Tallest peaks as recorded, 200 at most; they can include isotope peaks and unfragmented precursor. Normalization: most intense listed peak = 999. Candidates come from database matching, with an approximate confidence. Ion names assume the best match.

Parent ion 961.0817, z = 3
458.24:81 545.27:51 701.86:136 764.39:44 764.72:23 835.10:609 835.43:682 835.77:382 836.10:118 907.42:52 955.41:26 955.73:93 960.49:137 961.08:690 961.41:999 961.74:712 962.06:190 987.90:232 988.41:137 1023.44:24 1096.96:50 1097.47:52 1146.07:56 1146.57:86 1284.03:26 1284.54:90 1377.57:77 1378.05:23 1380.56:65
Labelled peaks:
  961.08 parent+++
  987.90 y_18++
  988.41 y_18++ 13C
  458.24 y_4+
  1380.56 y_13+
  907.42 b_7+
  545.27 y_5+
  1096.96 y_20++
  1284.03 y_23++
  955.41 parent-NH3+++
  1023.44 y_19++
Best hit: KWDMQFAPSIC[+57.0215]HGC[+57.0215]SSGC[+57.0215]NISPGER (prob. 0.90)
Modified residues: carbamidomethylation on C11, carbamidomethylation on C14 and carbamidomethylation on C18; Chemical formula: C119H181N37O39S4; Protein match: NADH-quinone oxidoreductase subunit G (nuoG, Q88FH2); Taxon: Pseudomonas putida; Neutral mass: 2880.223 Da; Residues whose order the peaks leave open: K1-W2, D3-Q5, P8-H12, G13-I20, P22-R25

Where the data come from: The sample originates from Pseudomonas putida KT2440. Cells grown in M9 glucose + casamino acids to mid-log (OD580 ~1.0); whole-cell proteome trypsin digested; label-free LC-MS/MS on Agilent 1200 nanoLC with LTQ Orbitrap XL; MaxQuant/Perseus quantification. The sample: strain: PaW85 (KT2440 isogenic); material: whole cells; genotype: wild type; medium: M9 glucose + casamino acids; time: mid-log phase. Protease: trypsin. Instrument: LTQ Orbitrap XL.